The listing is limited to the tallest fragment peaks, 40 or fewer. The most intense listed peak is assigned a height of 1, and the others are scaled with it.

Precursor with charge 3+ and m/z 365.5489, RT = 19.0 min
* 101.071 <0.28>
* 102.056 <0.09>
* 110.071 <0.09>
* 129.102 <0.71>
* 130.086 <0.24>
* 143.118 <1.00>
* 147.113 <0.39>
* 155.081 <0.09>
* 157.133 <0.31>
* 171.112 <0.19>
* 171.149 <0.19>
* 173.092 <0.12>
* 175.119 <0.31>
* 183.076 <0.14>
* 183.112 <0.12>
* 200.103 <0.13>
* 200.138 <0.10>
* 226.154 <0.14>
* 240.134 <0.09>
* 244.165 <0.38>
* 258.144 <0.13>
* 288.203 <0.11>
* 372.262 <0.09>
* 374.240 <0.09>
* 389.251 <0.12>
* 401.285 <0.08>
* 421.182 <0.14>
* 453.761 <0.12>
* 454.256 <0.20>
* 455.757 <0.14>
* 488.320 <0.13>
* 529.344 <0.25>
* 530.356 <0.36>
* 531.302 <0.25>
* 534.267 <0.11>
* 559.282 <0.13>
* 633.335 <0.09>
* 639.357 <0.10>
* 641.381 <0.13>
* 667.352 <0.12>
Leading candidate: AVQATHIVQK
ID confidence: probable, 90%
Not ruled out: none close
Modifications: none
Chemical formula: C48H83N15O14
Explained intensity: 48%
Backbone bonds with an ion: 4 of 9
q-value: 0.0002
Order not shown by the fragments: A1-V2, Q3-H6, V8-Q9
Fragment ions:
immonium Q 101.071
immonium H 110.071
y1-H2O 129.102
y1-NH3 130.086
a2 143.118
y1 147.113
b2 171.112
y4++ 244.165
y2-NH3 258.144
y3 374.240
y8-H2O++ 453.761
y8-NH3++ 454.256

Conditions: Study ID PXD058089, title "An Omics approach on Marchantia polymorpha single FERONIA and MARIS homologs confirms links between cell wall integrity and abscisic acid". The sample derives from Marchantia polymorpha. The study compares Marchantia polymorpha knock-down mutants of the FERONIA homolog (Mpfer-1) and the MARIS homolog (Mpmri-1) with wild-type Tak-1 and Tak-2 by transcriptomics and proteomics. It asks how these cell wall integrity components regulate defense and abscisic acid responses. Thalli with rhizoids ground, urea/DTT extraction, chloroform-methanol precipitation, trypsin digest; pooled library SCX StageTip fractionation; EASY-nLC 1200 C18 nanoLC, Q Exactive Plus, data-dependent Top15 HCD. Experimental condition: run type: fraction series; material: thallus with rhizoids; pooled conditions: Tak-1, Tak-2, Mpfer-1, Mpmri-1; extract: strong cation exchange fractionation; fraction: SCX fraction 6. Proteins were cut into peptides with trypsin. Spectra from Q Exactive Plus, fragmentation method HCD.